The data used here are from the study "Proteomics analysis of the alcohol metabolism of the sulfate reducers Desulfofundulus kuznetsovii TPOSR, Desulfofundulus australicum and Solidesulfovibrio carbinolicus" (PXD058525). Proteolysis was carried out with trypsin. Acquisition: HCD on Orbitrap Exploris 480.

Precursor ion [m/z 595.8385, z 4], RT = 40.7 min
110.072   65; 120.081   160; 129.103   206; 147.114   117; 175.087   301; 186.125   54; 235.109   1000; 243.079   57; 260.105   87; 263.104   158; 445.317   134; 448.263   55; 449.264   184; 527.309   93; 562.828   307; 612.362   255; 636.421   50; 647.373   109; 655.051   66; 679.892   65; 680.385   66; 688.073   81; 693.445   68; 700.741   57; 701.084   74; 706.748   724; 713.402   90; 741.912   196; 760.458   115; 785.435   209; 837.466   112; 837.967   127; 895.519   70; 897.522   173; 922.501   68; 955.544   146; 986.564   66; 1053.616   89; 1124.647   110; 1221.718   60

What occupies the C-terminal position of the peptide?
Lysine [K].

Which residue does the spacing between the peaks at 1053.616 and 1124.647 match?
Measured gap 71.031 versus residue mass 71.037: a match to alanine (A).

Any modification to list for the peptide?
Yes, namely oxidation on W10.

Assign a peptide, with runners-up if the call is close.
DFGVRPLIGW(ox)VAGVHLSDLGKK
Chance of being right: 0.90

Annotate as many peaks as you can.
a2 (235.109), y20+++ (706.748), y11++ (562.828), y12++ (612.362), b7 (785.435), y1-H2O (129.103), y14++ (741.912), y8++ (449.264), y8 (897.522), F immonium (120.081), b2 (263.104), b9 (955.544), y4 (445.317), y1 (147.114), y7 (760.458), y11 (1124.647), y6 (647.373), y10++ (527.309), y13++ (713.402), y10 (1053.616), GW(ox) internal (260.105), H immonium (110.072), GK internal (186.125)

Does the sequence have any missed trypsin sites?
The number of missed sites is 1: after K21.

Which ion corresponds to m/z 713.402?
The ion observed at m/z 713.402 is y13++. It represents the last 13 residues (WVAGVHLSDLGKK), charge 2+.

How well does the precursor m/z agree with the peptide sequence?
Theoretical m/z 595.8339; mass error +7.8 ppm.